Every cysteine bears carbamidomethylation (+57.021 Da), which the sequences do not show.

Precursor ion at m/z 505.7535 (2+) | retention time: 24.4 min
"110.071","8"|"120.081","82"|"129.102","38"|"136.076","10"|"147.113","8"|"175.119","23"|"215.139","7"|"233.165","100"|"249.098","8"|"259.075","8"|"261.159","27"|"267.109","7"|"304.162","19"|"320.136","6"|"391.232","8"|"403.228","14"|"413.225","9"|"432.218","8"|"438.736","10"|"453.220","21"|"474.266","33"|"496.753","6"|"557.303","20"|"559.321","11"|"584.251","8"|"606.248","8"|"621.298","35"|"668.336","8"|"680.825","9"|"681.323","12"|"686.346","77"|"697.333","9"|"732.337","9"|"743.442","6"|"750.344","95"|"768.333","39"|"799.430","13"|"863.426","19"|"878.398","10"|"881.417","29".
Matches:
1. FLEM(+15.99)AVER, 99%
Modifications: oxidation on M4
Precursor mass error: +2.2 ppm
Intensity explained: 66%
Bonds covered: 7 of 7
Neutral mass: 1009.492 Da
Order not shown by the fragments: none
Interpreted peaks: 233.165: a2, 750.344: y6, 120.081: imm. F, 686.346: y6-64, 621.298: y5, 474.266: y4, 261.159: b2, 175.119: y1, 557.303: y5-64, 863.426: y7, 304.162: y2, 403.228: y3, 799.430: y7-64, 732.337: y6-18, 432.218: y7^2+, 496.753: precursor-18^2+

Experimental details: Peptides were produced with trypsin as the protease. These are HCD spectra acquired on LTQ Orbitrap.